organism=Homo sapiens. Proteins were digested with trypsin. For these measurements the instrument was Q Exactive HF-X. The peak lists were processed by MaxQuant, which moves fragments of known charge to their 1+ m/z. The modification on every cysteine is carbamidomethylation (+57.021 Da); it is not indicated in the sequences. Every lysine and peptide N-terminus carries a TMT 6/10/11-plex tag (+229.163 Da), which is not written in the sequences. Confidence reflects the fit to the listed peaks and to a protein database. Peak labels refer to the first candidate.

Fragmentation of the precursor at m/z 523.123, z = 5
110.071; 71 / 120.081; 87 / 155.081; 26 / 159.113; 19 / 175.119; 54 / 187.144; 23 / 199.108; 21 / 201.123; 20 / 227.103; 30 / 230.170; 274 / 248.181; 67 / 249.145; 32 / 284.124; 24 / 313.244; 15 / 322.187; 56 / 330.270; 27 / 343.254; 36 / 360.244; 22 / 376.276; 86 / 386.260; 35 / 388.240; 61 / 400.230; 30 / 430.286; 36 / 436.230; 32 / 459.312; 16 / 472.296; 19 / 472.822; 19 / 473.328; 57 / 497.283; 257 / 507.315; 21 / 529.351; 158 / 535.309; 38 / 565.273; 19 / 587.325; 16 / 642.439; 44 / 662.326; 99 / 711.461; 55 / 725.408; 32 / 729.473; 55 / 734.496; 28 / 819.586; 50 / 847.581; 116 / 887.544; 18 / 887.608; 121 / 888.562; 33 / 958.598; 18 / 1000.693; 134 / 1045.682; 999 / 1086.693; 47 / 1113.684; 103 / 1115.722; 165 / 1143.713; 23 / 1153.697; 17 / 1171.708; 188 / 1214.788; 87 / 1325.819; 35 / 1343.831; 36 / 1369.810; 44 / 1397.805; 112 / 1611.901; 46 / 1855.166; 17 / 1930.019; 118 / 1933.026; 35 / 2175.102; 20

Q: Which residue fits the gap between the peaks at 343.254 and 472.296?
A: Here the gap is 129.042, a match for glutamate (E) with its residue mass of 129.043.

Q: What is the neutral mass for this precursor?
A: Taking the proton mass 1.00728 off the m/z and then multiplying by 5 gives 2610.579 Da.

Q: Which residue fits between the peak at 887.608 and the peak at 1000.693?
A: The interval measures 113.085 and matches leucine or isoleucine (L/I), residue mass 113.084.

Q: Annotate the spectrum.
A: y_1 at 376.276 | y_2 at 473.328 | y_4 at 887.608 | y_5 at 1000.693 | y_6 at 1115.722 | y_7 at 1214.788 | y_8 at 1343.831 | y_11 at 1855.166 | b_1 at 343.254 | b_2 at 472.296 | b_7 at 1171.708 | b_9 at 1397.805 | b_11 at 1611.901 | y_8-H2O at 1325.819 | b_7-H2O at 1153.697 | a_7 at 1143.713 | a_9 at 1369.810 | int(GPE) at 284.124 | cleaved tag at 230.170

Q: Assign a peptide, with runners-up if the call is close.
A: LEGDLKGPEVDIKGPK (prob. 0.98)

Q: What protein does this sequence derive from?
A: Neuroblast differentiation-associated protein AHNAK (AHNAK, Q09666), residues 3568 to 3583.

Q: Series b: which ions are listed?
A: b1, b2, b7, b9 and b11.

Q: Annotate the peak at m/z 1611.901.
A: Peak at m/z 1611.901, assigned b_11: the first 11 residues (LEGDLKGPEVD), charge 1+.

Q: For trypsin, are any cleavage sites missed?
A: Cleavage was missed after K6 and K13, for a total of 2.